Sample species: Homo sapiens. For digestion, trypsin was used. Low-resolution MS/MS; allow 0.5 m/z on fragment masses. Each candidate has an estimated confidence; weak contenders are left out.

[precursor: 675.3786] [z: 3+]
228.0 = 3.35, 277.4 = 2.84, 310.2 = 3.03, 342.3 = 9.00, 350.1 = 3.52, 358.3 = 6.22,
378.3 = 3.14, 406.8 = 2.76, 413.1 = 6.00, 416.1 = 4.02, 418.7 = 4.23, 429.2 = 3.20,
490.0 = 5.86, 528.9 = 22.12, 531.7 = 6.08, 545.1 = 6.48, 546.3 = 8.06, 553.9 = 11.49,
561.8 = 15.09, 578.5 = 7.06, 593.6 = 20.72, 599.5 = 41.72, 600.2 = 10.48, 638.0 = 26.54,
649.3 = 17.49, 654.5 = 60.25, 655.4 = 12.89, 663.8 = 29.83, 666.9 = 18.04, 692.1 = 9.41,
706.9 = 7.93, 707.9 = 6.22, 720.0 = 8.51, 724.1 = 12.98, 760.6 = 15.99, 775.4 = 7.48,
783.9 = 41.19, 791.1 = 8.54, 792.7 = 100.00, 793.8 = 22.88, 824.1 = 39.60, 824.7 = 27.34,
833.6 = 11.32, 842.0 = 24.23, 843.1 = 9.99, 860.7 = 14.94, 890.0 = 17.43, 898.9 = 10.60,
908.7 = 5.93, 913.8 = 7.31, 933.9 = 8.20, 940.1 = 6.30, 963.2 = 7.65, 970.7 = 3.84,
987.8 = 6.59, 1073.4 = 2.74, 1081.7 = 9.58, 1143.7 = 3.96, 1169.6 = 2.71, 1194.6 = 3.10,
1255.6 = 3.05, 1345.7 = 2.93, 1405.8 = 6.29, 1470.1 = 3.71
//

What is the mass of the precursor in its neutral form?
2023.114 Da, where the mass equals 3 times (m/z − 1.00728).

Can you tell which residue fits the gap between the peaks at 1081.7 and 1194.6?
Spacing 112.9 -> leucine or isoleucine (L/I), residue mass 113.1.

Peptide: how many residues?
Residue count: 18.

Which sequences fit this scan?
- LDLVHTAALM[Oxidation]LDKNNLVK, probability 0.99

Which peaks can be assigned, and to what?
b3 or y3-NH3 342.3
y14(3+) 528.9
y15(3+) 561.8
b5 578.5
y16(3+) 599.5
y11(2+) or y17(3+) 638.0
y13(2+) 724.1
y14(2+) 792.7
b15(2+) 833.6
y15(2+) 842.0
y16(2+) 898.9
b10 1081.7
b11 1194.6
y12 1345.7

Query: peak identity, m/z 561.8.
The peak at m/z 561.8 comes from y15(3+), that is, the last 15 residues (VHTAALMLDKNNLVK), charge 3+.